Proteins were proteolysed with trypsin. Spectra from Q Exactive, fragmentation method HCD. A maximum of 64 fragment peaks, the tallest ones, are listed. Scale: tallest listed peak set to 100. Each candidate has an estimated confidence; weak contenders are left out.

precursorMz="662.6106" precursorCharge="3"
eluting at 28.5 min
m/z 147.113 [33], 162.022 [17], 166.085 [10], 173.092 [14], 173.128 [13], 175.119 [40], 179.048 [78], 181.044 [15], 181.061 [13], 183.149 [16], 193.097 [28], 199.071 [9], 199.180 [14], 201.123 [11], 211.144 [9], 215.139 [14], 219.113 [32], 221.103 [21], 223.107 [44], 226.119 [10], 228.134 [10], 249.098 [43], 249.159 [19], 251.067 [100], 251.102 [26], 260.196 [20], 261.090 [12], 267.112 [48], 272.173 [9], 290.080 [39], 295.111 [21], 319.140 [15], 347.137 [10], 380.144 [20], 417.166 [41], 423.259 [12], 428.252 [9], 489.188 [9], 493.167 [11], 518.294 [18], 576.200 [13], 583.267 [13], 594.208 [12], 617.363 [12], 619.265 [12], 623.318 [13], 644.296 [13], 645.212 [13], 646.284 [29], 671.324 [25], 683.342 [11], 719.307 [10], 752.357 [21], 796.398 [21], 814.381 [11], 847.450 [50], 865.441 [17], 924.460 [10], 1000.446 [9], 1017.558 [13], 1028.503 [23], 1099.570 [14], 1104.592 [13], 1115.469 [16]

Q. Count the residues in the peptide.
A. Peptide length = 16 residues.

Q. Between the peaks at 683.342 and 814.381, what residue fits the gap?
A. The peaks are 131.039 apart, matching methionine (M) with residue mass 131.040.

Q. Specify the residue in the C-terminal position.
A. Lysine, i.e. K.

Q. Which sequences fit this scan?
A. EHEDTMKDDAMMEYLK
Conf.: 0.90

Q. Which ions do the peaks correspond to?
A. 147.11 = y(1), 249.10 = b(2)-H2O, 260.20 = y(2), 423.26 = y(3), 493.17 = b(4)-H2O, 594.21 = b(5)-H2O, 683.34 = y(5), 814.38 = y(6), 1000.45 = y(8), 1115.47 = y(9)

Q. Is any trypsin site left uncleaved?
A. n = 1; after K7.